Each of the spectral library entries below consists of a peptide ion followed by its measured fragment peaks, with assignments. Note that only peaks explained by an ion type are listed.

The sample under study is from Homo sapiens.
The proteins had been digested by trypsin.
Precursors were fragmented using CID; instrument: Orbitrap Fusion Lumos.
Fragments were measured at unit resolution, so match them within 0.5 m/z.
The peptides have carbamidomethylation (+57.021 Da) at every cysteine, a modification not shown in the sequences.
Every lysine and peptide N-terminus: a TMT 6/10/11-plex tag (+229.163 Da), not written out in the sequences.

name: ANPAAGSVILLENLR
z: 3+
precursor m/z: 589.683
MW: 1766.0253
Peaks
1010.7:5 <b_9>
897.6:10 <b_8>
871.6:5 <y_7 M+1>
870.6:33 <y_7>
853.6:2 <y_7-NH3>
798.5:4 <b_7>
797.1:21 <b_14^2>
780.5:12 <b_7-H2O>
758.6:3 <y_6 M+1>
757.6:31 <y_6>
711.4:2 <b_6>
683.6:21 <b_12^2>
654.5:5 <b_5>
645.4:4 <y_5 M+1>
644.5:47 <y_5>
627.4:4 <y_5-NH3>
619.0:58 <b_11^2>
583.4:3 <b_4>
562.5:100 <b_10^2>
553.5:3 <b_10-H2O^2>
532.4:3 <y_4 M+1>
531.4:52 <y_4>
514.4:2 <y_4-NH3>
505.9:95 <b_9^2>
497.0:3 <b_9-H2O^2>
449.4:27 <b_8^2>
440.4:56 <b_8-H2O^2>
435.9:8 <y_7^2>
415.3:3 <b_2>
402.4:21 <y_3>
399.8:6 <b_7^2>
390.8:16 <b_7-H2O^2>
288.3:5 <y_2>
END
ID confidence: almost certain